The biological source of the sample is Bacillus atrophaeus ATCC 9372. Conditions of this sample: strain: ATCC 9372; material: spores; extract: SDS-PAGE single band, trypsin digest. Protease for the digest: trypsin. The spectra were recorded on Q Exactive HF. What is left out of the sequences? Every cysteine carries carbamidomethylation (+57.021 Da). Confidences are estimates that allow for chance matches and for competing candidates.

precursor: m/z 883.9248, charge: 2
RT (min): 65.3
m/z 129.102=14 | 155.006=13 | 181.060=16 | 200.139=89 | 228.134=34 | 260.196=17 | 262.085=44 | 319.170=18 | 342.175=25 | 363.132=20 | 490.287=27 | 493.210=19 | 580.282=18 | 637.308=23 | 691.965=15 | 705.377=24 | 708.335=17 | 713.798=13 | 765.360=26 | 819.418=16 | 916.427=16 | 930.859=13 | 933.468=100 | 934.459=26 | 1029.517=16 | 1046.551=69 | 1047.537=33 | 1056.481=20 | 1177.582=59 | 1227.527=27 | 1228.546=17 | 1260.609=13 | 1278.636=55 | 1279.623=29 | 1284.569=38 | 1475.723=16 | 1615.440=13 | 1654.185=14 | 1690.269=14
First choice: NINM(ox)TMINNTNTELK [confident]
Elemental formula: C71H123N21O27S2; Calculated mass: 1765.8339 Da; Precursor error: +0.7 ppm; Cleavages seen: 10 of 14; Organism: Bacillus atrophaeus; Observed mass: 1765.835 Da
Interpreted peaks: 129.102 y1-H2O | 200.139 a2 | 228.134 b2 | 260.196 y2 | 262.085 internal-NM(ox) | 342.175 b3 | 363.132 internal-NM(ox)T | 490.287 y4 | 705.377 y6 | 819.418 y7 | 916.427 y8-NH3 | 933.468 y8 | 1029.517 y9-NH3 | 1046.551 y9 | 1177.582 y10 | 1260.609 y11-H2O | 1278.636 y11 | 1475.723 y13-CH4SO
Looks chimeric with: FSSCGGGGGSFGAGGGFGSR [z=2] - 319.170 y3 | 580.282 y6 | 637.308 y7 | 765.360 y9 | 1056.481 y12 | 1284.569 y16